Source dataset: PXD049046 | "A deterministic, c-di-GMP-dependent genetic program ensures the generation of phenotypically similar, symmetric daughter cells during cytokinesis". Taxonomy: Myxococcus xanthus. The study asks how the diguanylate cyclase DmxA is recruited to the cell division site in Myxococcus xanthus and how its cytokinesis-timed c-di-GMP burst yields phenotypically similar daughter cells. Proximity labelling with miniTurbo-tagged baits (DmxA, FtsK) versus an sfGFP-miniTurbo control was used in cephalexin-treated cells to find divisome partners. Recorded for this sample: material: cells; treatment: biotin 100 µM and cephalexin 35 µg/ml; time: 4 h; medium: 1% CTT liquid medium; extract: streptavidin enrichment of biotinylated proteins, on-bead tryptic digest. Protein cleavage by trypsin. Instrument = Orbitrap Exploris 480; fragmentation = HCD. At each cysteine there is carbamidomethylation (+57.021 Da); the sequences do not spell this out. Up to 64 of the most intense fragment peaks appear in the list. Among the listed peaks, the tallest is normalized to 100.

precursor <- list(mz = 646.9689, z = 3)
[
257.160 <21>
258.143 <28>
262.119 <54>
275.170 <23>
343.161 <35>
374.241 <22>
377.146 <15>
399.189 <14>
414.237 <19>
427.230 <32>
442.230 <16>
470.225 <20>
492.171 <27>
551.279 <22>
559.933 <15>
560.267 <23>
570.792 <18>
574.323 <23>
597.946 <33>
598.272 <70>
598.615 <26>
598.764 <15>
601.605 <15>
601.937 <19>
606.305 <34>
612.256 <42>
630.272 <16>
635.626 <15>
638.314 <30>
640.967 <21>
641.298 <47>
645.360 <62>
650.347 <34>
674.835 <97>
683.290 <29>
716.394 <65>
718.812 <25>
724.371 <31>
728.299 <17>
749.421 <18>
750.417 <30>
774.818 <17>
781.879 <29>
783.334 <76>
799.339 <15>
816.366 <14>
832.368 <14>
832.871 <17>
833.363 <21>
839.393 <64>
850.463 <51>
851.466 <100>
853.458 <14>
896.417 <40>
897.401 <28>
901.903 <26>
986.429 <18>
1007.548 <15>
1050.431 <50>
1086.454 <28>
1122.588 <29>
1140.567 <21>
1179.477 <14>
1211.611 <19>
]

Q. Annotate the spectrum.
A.
ion	m/z
y2	275.170
y3	374.241
y5	574.323
y6	645.360
y7	716.394
y8	853.458
y8²⁺	427.230
y11	1140.567
y11²⁺	570.792
y12	1211.611
y12²⁺	606.305
y13²⁺	674.835
y14²⁺	724.371
y15²⁺	781.879
y16²⁺	839.393
y16³⁺	559.933
y17²⁺	896.417
y17³⁺	597.946
b2	262.119
b3	377.146
b4	492.171
b6	728.299
b7	799.339
b10	1086.454
b11²⁺	612.256
b13²⁺	683.290
b14²⁺	718.812
b15²⁺	783.334
b16²⁺	832.871
y2-H2O	257.160
y2-NH3	258.143
b15-NH3²⁺	774.818
precursor-H2O³⁺	640.967
precursor-NH3³⁺	641.298
internal AAAE	343.161
y16³⁺ M+1	560.267

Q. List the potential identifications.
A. FNDDVHAASEHAAAEVQK [0.99]